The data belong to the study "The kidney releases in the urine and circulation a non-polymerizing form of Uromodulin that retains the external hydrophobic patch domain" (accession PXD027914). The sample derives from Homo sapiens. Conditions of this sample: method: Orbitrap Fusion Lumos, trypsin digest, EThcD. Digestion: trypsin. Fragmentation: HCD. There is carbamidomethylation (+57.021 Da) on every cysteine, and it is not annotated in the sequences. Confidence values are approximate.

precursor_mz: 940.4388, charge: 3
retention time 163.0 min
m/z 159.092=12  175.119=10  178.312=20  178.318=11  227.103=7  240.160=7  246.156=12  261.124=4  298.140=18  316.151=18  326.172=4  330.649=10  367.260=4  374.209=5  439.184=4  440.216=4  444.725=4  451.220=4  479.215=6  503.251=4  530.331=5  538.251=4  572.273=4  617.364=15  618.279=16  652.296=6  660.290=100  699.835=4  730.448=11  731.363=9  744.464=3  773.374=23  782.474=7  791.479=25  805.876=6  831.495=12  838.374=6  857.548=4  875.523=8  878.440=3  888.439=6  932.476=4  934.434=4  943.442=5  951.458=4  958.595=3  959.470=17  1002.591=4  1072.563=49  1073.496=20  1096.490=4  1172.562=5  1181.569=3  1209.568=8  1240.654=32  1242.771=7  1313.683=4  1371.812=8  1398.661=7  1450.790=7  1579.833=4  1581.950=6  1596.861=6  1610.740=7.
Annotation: {"175.119": "y1+ +R", "660.290": "y5+", "330.649": "y5++", "773.374": "y6+ +I", "1073.496": "y8+ +NW", "1172.562": "y9+ +V", "1398.661": "y11+ +PE", "699.835": "y11++", "1610.740": "y13+ +PD", "805.876": "y13++", "316.151": "b3+ +DSL", "479.215": "b4+ +Y", "1096.490": "b9+", "1209.568": "b10+ +I", "298.140": "b3-H2O+", "451.220": "a4+", "1181.569": "a10+", "934.434": "p-H2O+++", "227.103": "internal PE", "261.124": "internal YP", "326.172": "internal DIP", "374.209": "internal LYP", "439.184": "internal PDPE", "440.216": "internal PEVN", "503.251": "internal PYLE", "538.251": "internal PDPEV", "618.279": "internal PYLED", "652.296": "internal PDPEVN", "731.363": "internal PYLEDI", "159.092": "imm(W)"}
Putative IDs:
1. DSLYPYLEDIPDPEVNWIPCNNR, very high
Modifications: only the fixed ones
Chemical formula: C126H183N31O41S
Mass error: +1.3 ppm
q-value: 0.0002
From protein: Pantetheinase (VNN1, O95497)
Location: 90-112
Observed mass: 2818.295 Da
Residues the ladder does not order: D1-L3, P5-D9, P11-D12, P13-E14, N16-W17, P19-N22